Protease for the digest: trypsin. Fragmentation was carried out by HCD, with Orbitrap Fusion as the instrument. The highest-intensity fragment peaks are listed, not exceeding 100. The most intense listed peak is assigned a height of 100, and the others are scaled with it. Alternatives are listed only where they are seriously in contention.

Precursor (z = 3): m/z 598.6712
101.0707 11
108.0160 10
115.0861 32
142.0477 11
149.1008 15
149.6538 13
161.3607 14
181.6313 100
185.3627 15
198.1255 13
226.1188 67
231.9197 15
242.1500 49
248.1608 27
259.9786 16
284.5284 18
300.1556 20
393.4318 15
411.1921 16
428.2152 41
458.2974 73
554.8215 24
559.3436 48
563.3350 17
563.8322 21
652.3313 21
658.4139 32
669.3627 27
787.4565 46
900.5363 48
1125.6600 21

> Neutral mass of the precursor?
Applying (m/z − 1.00728) × 3 yields 1792.992 Da.

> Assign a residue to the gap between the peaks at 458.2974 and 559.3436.
A residue mass of 101.0477, that of threonine (T), matches the observed gap of 101.0462.

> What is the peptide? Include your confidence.
1. LQGEIQPQLEVTPITK (99%)

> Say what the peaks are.
101.0707 [imm(Q)]; 198.1255 [int(QP-CO)]; 226.1188 [int(QP)]; 242.1500 [b2]; 248.1608 [y2]; 300.1556 [int(GEI)]; 411.1921 [b4-NH3]; 428.2152 [b4]; 458.2974 [y4]; 554.8215 [y10-NH3++]; 559.3436 [y5]; 563.3350 [y10++]; 563.8322 [y10++ isotope]; 652.3313 [b6-NH3]; 658.4139 [y6]; 669.3627 [b6]; 787.4565 [y7]; 900.5363 [y8]; 1125.6600 [y10]

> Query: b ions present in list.
b2, b4 and b6.

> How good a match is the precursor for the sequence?
Using the theoretical m/z of 598.6718, one obtains an error of -0.9 ppm.

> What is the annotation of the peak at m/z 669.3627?
Peak m/z 669.3627 -> b6: the first 6 residues (LQGEIQ), charge 1+.